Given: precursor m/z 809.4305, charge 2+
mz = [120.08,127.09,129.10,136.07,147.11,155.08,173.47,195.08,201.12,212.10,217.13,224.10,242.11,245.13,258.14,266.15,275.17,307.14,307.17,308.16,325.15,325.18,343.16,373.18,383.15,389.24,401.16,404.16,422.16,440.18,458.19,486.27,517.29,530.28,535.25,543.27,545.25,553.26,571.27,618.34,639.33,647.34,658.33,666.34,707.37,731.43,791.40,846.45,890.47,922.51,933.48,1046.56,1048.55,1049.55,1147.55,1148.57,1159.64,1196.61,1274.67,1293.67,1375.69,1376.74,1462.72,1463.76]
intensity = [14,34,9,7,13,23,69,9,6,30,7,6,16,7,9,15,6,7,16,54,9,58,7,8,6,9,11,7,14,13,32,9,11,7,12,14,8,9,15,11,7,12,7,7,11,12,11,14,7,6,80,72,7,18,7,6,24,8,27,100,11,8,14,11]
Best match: NPLPFGAITGFVEQK (90%)
Modifications: none
Calculated monoisotopic mass: 1616.8562 Da
Error: -6.1 ppm
Explained intensity: 34%
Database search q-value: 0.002
Order not shown by the fragments: N1-P2, G6-T9, G10-E13
Assigned peaks:
m/z 147.11: y1
m/z 275.17: y2
m/z 707.37: y6
m/z 1049.55: y10
m/z 1196.61: y11
m/z 1293.67: y12
m/z 647.34: y12²⁺
m/z 212.10: b2
m/z 325.18: b3
m/z 129.10: y1-H2O
m/z 258.14: y2-NH3
m/z 195.08: b2-NH3
m/z 307.17: b3-H2O
m/z 308.16: b3-NH3
m/z 373.18: int(PFGA)
m/z 486.27: int(PFGAI)
m/z 120.08: imm(F)

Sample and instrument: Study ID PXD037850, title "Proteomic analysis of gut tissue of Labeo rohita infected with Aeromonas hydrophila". The biological material was derived from Labeo rohita. Peptides were produced with trypsin as the protease. Instrument = Orbitrap Fusion; fragmentation = HCD.